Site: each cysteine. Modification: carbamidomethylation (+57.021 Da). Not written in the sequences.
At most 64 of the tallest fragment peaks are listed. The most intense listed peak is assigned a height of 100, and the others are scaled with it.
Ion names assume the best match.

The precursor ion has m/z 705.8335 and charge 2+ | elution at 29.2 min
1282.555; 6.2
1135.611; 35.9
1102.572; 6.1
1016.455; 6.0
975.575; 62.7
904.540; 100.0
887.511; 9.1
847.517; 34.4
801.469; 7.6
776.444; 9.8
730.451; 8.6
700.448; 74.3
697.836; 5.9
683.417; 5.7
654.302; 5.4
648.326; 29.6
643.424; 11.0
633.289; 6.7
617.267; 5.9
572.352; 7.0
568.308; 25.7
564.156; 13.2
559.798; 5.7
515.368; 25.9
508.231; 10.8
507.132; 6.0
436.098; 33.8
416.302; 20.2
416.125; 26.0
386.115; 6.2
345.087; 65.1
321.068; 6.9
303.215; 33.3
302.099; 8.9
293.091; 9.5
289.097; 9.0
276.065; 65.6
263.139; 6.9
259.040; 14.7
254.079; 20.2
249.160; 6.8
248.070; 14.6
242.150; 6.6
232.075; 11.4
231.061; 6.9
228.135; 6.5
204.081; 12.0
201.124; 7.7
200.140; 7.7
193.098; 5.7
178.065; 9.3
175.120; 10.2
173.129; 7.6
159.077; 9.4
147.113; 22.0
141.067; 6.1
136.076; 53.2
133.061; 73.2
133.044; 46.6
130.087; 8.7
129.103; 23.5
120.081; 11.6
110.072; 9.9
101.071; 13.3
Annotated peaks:
- y1 +K, 147.113
- y2 +R, 303.215
- y3 +I, 416.302
- y4 +V, 515.368
- y5 +Q, 643.424
- y6 +G, 700.448
- y7 +F, 847.517
- y8 +G, 904.540
- y9 +A, 975.575
- y10 +C, 1135.611
- y10²⁺, 568.308
- y11²⁺ +C, 648.326
- b2 +DC, 276.065
- b3 +C, 436.098
- b4 +A, 507.132
- b5 +G, 564.156
- y1-H2O, 129.103
- y1-NH3, 130.087
- y6-NH3, 683.417
- y8-NH3, 887.511
- y10-NH3²⁺, 559.798
- a2, 248.070
- internal-QV-CO, 200.140
- internal-CA-CO, 204.081
- internal-QV, 228.135
- internal-CA, 232.075
- internal-CAG, 289.097
- internal-CC, 321.068
- imm. Q, 101.071
- imm. F, 120.081
- imm. C(cam), 133.044
ID: DCCAGFGQVIRK
Chance of being right: 99%
Next best: none
Modifications: only the fixed ones | Precursor error: -1.4 ppm | Share of listed intensity explained: 63% | Precursor neutral mass: 1409.652 Da

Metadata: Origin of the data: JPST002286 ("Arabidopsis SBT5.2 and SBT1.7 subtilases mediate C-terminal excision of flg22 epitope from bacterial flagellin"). The sample: organism: Arabidopsis thaliana; strain: Columbia; material: submerged culture medium; genotype: wild type; medium: B5 liquid medium with 1% sucrose; extract: Lys-C/trypsin digest. Peptides were generated by digestion with trypsin. Mass spectrometer Q Exactive, fragmentation HCD.